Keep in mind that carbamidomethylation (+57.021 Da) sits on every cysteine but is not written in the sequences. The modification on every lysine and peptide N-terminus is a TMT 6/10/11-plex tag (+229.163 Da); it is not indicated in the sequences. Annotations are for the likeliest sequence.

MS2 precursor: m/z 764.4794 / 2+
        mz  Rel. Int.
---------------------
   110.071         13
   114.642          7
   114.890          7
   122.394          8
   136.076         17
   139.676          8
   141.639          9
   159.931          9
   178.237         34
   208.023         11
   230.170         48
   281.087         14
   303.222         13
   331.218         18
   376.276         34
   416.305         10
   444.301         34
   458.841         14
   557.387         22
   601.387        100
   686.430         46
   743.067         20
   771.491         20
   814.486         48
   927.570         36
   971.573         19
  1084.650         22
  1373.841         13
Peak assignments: [(601.387, "y3"), (230.170, "cleaved tag"), (814.486, "b6"), (686.430, "b4"), (927.570, "b7"), (376.276, "y1"), (444.301, "b2"), (1084.650, "y8"), (557.387, "b3"), (771.491, "y5"), (971.573, "y7"), (331.218, "b1"), (303.222, "a1"), (416.305, "a2")]
Best candidate: TLIEAGLPQK 99%
Elemental formula: C64[13C]8H124N14[15N]2O19 | Intensity explained: 72% | Cleavages seen: 8 of 9 | Source protein: RRM domain-containing protein (HNRNPR, A0ABI8A0B9) | Residues: 39-48 | Species: Felis catus | Neutral mass: 1526.944 Da | Stretches of unproven order: P8-Q9

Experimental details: The sample comes from Felis catus. Sample details: material: kidney medulla. The proteins underwent trypsin digestion. These spectra were measured on Orbitrap Fusion Lumos.